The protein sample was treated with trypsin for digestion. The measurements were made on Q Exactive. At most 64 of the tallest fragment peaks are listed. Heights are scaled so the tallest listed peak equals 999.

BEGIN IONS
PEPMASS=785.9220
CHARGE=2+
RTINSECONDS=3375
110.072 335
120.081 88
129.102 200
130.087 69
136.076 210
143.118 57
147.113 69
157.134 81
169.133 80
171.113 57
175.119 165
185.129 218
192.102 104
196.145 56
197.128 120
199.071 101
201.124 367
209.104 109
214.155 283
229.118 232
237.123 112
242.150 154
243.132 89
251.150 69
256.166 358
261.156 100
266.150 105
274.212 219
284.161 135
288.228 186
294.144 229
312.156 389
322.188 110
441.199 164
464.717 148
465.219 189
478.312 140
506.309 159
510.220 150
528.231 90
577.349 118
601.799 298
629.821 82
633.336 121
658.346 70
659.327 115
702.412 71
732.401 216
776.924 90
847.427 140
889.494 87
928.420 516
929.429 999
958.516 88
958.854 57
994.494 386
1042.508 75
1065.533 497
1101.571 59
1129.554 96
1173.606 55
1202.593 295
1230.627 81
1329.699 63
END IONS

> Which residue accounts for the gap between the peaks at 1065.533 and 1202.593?
Peak-to-peak difference 137.060; matches histidine (H), residue mass 137.059.

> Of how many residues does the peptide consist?
It has 15 residues.

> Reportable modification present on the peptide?
None to report.

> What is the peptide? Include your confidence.
  ALALHAFDVATGQTR, 99%

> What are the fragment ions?
imm H	110.072
imm F	120.081
a2	157.134
y1	175.119
b2	185.129
b3	256.166
int. ALH	322.188
a5	478.312
b5	506.309
b6	577.349
y11++	601.799
y6	633.336
y12++	658.346
y7	732.401
parent-H2O++	776.924
y8	847.427
y9	994.494
y10	1065.533
y11	1202.593

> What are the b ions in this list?
b2, b3, b5 and b6.

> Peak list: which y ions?
y1, y6, y7, y8, y9, y10, y11 and y12.

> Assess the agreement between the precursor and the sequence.
Against the calculated m/z of 785.9204, the error is +2.0 ppm.